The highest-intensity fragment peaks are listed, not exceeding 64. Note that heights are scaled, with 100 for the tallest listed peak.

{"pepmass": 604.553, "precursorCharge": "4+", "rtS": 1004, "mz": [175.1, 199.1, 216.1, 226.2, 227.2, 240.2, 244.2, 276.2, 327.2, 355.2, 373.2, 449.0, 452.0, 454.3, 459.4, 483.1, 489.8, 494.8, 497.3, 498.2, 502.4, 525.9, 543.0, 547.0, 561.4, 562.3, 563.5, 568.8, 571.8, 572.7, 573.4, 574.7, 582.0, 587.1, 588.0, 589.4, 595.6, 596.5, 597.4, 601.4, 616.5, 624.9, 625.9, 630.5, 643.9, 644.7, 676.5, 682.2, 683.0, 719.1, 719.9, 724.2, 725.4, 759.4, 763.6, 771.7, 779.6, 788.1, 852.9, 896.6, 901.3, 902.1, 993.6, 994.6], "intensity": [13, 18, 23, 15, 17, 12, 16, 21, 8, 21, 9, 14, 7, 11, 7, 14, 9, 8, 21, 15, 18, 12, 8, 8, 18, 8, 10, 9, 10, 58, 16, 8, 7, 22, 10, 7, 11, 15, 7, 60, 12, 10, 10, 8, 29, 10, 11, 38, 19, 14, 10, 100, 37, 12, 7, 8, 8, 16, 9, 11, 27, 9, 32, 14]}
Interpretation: NEENGAPEKPVEKPHEKPETR
Probability correct: 0.99
Mods: none
Molecular formula: C102H163N31O37
Share of listed intensity explained: 50%
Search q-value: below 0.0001
Organism: Mus musculus
Measured neutral mass: 2414.183 Da
Order taken from the database: N1-E2, P10-V11, E12-K13, P18-E19
Ions assigned: y1 at 175.1, a2 at 216.1, b2-H2O at 226.2, b2-NH3 at 227.2, b2 at 244.2, y2 at 276.2, b3-H2O at 355.2, b3 at 373.2, y7(2+) at 449.0, a4 at 459.4, y8(2+) at 497.3, y4 at 502.4, y15(3+) at 601.4, y16(3+) at 624.9, y10(2+) at 625.9, y5 at 630.5, y17(3+) at 643.9, y12(2+) at 724.2, y6 at 759.4, y13(2+) at 788.1, y14(2+) at 852.9, y7 at 896.6, y15(2+) at 901.3, y8 at 993.6, y8+i at 994.6

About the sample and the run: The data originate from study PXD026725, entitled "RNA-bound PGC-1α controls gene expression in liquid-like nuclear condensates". The sample analysed here came from Mus musculus. Protease: trypsin. Fragment m/z values are accurate only to about 0.5.